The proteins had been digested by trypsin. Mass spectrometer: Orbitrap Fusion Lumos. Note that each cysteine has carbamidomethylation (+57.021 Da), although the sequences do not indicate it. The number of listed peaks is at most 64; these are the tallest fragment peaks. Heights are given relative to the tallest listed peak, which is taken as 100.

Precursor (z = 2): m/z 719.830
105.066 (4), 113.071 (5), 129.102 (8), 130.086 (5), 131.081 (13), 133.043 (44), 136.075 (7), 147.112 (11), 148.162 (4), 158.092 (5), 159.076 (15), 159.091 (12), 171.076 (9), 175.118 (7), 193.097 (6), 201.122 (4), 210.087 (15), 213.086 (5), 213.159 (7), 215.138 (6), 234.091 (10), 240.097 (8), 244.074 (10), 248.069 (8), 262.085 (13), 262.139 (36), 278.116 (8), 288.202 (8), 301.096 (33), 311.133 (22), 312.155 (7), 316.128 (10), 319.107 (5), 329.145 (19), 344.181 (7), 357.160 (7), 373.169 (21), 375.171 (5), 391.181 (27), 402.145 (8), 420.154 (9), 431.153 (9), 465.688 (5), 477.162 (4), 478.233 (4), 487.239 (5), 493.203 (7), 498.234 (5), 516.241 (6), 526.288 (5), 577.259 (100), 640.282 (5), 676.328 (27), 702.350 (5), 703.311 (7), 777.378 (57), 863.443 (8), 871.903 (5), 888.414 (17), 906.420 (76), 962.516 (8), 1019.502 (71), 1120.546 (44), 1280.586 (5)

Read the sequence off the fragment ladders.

For precursor m/z 719.830 and charge 2+: neutral mass 1437.645 Da.

Here is the y series, read from the C-terminus and starting from water plus a proton (19.018):
y1 147.112: +128.094 = K
y2 262.139: +115.027 = D
y3 391.181: +129.042 = E
y4 577.259: +186.078 = W
y5 676.328: +99.069 = V
y6 777.378: +101.050 = T
y7 906.420: +129.042 = E
y8 1019.502: +113.082 = L/I
y9 1120.546: +101.044 = T
y10 1280.586: +160.040 = C(+57.02)
Going from the last y ion to the whole peptide (MH+): 158.07 = tentatively A + S, or G + T, order unknown

With a proton (1.007) as the starting point, the b ladder from the N-terminus reads:
b2 159.076: +158.069 = tentatively A + S, or G + T, order unknown
b3 319.107: +160.031 = C(+57.02)
b4 420.154: +101.047 = T

Together the steps give {158.069}CTLETVWEDK, with each open stretch written as its mass. Any L could be I.

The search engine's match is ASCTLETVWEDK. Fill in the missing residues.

Gap 158.069 -> AS (158.069)
Whole peptide: calculated 1437.645 Da, measured 1437.645.

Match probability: 0.99
Interpreted peaks: 147.112: y1, 262.139: y2, 391.181: y3, 577.259: y4, 676.328: y5, 777.378: y6, 906.420: y7, 1019.502: y8, 1120.546: y9, 1280.586: y10, 159.076: b2, 319.107: b3, 420.154: b4, 129.102: y1-H2O, 130.086: y1-NH3, 373.169: y3-H2O, 888.414: y7-H2O, 301.096: b3-H2O, 402.145: b4-H2O, 131.081: a2, 201.122: TV internal, 215.138: TL internal, 234.091: CT-CO internal, 244.074: CT-H2O internal, 248.069: SC internal, 262.085: CT internal, 316.128: WE internal, 344.181: TLE internal, 357.160: CTL-H2O internal, 375.171: CTL internal, 431.153: WED internal, 516.241: ETVW internal, 133.043: immonium C(cam), 159.091: immonium W